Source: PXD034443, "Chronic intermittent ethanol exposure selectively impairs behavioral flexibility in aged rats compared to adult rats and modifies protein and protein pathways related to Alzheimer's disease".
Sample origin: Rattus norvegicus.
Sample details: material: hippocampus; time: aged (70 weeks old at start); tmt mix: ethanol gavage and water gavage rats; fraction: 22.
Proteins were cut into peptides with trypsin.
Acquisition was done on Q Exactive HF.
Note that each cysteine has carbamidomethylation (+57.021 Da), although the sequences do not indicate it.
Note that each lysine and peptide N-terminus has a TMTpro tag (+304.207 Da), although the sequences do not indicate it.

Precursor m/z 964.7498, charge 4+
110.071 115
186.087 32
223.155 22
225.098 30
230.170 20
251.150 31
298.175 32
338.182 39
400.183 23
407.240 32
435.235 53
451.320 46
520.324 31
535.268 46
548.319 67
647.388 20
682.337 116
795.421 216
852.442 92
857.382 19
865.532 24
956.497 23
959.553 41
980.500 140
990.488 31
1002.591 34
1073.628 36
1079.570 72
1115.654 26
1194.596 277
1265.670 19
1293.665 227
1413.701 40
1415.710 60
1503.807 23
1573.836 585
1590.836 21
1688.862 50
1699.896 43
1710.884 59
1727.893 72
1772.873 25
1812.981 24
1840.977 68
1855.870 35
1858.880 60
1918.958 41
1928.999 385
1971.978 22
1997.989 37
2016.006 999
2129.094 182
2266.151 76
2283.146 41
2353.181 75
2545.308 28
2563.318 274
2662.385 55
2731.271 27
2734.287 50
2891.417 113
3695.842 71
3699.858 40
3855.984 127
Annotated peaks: {"y1": 451.320, "y5": 959.553, "y6": 1115.654, "y10": 1573.836, "y11": 1688.862, "y13": 1918.958, "y14": 2016.006, "y15": 2129.094, "y16": 2266.151, "y17": 2353.181, "y19": 2563.318, "y20": 2662.385, "b2": 535.268, "b3": 682.337, "b4": 795.421, "b5": 852.442, "b6": 980.500, "b7": 1079.570, "b8": 1194.596, "b9": 1293.665, "b11": 1503.807, "b12": 1590.836, "b13": 1727.893, "b14": 1840.977, "b18": 2283.146, "y14-H2O": 1997.989, "y19-H2O": 2545.308, "a9": 1265.670, "a13": 1699.896, "a14": 1812.981, "precursor": 3855.984, "GQ internal": 186.087, "HL-CO internal": 223.155, "SH internal": 225.098, "HL internal": 251.150, "PLS internal": 298.175, "LSH internal": 338.182, "GQVD internal": 400.183, "PLSH internal": 435.235, "PLSHL internal": 548.319, "Imm-H": 110.071}
Hits:
1) DDFLGQVDVPLSHLPTEDPTMERPYTFK (prob. 0.99)
Monoisotopic mass: 3854.9686 Da | Precursor error: +0.4 ppm | Organism: Rattus norvegicus | Residues whose order the peaks leave open: D1-D2, P10-L11, T16-E17, P19-E22, P24-F27